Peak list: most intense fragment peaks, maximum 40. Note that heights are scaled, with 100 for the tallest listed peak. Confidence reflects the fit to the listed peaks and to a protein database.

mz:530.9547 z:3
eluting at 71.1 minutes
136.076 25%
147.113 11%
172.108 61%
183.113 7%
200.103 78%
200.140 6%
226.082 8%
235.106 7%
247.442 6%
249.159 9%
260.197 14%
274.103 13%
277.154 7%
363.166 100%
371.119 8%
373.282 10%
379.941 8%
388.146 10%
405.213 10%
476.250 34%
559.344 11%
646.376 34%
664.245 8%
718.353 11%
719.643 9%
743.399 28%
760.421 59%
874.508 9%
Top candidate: (cam)-AAYLQNLNSADLLK 75%
Neutral mass: 1589.842 Da
Annotation: [(136.076, "imm Y"), (147.113, "y1"), (172.108, "a2"), (200.103, "b2"), (235.106, "AY internal"), (249.159, "YL-CO internal"), (260.197, "y2"), (274.103, "SAD internal"), (277.154, "YL internal"), (363.166, "b3"), (373.282, "y3"), (388.146, "NSAD internal"), (405.213, "YLQ internal"), (476.250, "b4"), (559.344, "y5"), (646.376, "y6"), (718.353, "b6"), (743.399, "y7-NH3"), (760.421, "y7")]

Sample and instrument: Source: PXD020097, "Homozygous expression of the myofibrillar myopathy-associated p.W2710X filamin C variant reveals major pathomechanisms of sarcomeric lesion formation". Sample: Mus musculus. Experimental condition: material: soleus muscle fiber sarcoplasm, laser-microdissected; extract: tryptic digest. Protease for the digest: trypsin. Instrument of acquisition: Q Exactive.